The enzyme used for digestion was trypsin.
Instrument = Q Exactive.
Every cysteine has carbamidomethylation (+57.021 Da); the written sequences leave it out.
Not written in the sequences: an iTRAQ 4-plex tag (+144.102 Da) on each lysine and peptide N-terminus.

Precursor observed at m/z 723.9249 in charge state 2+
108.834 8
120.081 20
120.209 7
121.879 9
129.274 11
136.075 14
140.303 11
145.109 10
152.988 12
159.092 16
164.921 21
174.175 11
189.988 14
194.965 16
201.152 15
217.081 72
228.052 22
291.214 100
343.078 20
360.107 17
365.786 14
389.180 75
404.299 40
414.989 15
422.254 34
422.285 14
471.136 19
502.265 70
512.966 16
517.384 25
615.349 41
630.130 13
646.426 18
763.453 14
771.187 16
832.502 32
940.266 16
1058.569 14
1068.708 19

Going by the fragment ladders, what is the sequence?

A precursor at m/z 723.9249 with charge 2+ means a neutral mass of 1445.835 Da.

From a start of water plus a proton (19.018), the y ions read from the C-terminal end:
y1 291.214: +272.196 = K(+144.10)
y2 404.299: +113.085 = L/I
y3 517.384: +113.085 = L/I
y4 646.426: +129.042 = E
y5 832.502: +186.076 = W
The whole peptide (MH+) lies 614.34 above the last y ion, matching a stretch of undetermined residues

b ladder from the N-terminus, baseline proton = 1.007:
b2 389.180: +388.173 = maybe D + E, or M(+15.99) + P, after taking off the terminal +144.10; order not shown
b3 502.265: +113.085 = L/I
b4 615.349: +113.084 = L/I

Combined: [388.173 Da]LLWELLK. These steps give only the mass of each gap. Leu and Ile weigh the same, so both are written L.

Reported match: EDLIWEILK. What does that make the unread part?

(+144.10)-ED accounts for the 388.173 gap (calc. 388.172).
Peptide mass: 1445.837 Da (calculated).

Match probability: 99%
Fragment assignments: 291.214 (y1), 404.299 (y2), 517.384 (y3), 646.426 (y4), 832.502 (y5), 389.180 (b2), 502.265 (b3), 615.349 (b4), 159.092 (W immonium), 145.109 (intact tag)